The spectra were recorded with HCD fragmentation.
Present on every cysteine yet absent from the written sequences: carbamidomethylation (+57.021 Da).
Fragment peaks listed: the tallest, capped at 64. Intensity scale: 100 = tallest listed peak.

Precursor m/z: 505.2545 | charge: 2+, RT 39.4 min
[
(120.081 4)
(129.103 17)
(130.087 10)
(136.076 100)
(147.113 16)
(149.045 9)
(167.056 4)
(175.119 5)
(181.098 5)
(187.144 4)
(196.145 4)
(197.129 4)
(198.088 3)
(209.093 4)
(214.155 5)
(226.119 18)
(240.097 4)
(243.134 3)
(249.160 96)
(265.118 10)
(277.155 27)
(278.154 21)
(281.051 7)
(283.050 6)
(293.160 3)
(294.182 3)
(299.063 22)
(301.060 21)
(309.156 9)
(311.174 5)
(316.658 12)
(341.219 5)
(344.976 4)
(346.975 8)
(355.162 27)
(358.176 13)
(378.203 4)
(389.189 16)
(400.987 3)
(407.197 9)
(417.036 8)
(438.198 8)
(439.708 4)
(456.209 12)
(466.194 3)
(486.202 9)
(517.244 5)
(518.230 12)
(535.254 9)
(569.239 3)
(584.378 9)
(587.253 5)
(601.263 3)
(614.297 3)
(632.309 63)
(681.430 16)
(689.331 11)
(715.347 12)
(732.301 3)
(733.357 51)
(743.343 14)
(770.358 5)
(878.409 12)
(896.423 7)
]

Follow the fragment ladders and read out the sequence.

The precursor sits at m/z 505.2545 with charge 2+, so the neutral mass is 1008.494 Da.

y ions: C-terminus first, starting mass water plus a proton (19.018):
y1 147.113: +128.095 = K
y2 278.154: +131.041 = M
y3 407.197: +129.043 = E
y4 535.254: +128.057 = Q
y5 632.309: +97.055 = P
y6 733.357: +101.048 = T
y7 896.423: +163.066 = Y
Whole peptide (MH+) minus the last y ion: 113.08 = L/I

Start at 1.007 (a proton) and follow the b series from the N-terminus:
b2 277.155: +276.148 = a gap that could be L/I + Y
b3 378.203: +101.048 = T

The matched sequence, LYTPQEMK, has a theoretical mass of 1008.495 Da. The mass differences alone cannot distinguish L from I.

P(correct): 0.99
Fragment matches: y1-H2O = 129.103, y1-NH3 = 130.087, immonium Y = 136.076, y1 = 147.113, int PQ = 226.119, a2 = 249.160, int YT = 265.118, b2 = 277.155, y2 = 278.154, y5^2 = 316.658, int PQE = 355.162, y6-H2O^2 = 358.176, b3 = 378.203, y3-H2O = 389.189, y3 = 407.197, y7-H2O^2 = 439.708, int TPQE = 456.209, int PQEM = 486.202, y4-H2O = 517.244, y4-NH3 = 518.230, y4 = 535.254, y5-H2O = 614.297, y5 = 632.309, y6-H2O = 715.347, y6 = 733.357, y7-H2O = 878.409, y7 = 896.423